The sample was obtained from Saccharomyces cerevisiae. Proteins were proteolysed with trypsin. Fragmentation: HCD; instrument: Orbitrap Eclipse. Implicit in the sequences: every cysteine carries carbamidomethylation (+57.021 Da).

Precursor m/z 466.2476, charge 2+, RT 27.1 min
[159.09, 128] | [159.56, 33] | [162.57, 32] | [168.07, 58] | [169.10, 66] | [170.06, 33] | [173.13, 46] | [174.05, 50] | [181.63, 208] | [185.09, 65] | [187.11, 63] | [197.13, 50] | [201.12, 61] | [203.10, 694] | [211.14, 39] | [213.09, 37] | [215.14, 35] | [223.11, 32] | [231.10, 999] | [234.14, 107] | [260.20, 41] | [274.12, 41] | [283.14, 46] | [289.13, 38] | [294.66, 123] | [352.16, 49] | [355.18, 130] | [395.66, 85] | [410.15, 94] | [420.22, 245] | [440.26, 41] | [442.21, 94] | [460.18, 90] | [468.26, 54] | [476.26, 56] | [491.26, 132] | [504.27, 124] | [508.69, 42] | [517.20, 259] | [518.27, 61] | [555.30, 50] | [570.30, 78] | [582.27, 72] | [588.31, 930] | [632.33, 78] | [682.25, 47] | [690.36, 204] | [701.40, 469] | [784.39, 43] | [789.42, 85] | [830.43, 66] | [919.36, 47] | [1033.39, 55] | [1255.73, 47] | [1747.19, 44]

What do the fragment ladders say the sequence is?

The precursor, m/z 466.2476 with charge state 2+, has neutral mass 930.481 Da.

y fragments, read from the C-terminus, starting with one water and one proton (19.018):
y2 234.14: +215.12 = a mass that would fit K + S
y3 420.22: +186.08 = W
y4 491.26: +71.04 = A
y5 588.31: +97.05 = P
y6 701.40: +113.09 = L/I
y7 830.43: +129.03 = E
End of the y ladder to MH+: 101.06 = T

From these steps alone: TELPAW{215.12}. Any L could be I.

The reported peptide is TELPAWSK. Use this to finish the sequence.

Gap 215.12 -> SK (215.127)
Total: 930.481 Da calculated, 930.481 Da from the precursor.

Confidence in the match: 99%
Annotated peaks: imm. W (159.09), int. PA (169.10), a2 (203.10), int. LP (211.14), b2-18 (213.09), b2 (231.10), y2 (234.14), int. WS (274.12), y5^2 (294.66), int. PAW (355.18), y3 (420.22), int. PAWS (442.21), int. LPAW (468.26), y4 (491.26), y5-18 (570.30), y5 (588.31), y6 (701.40), y7 (830.43)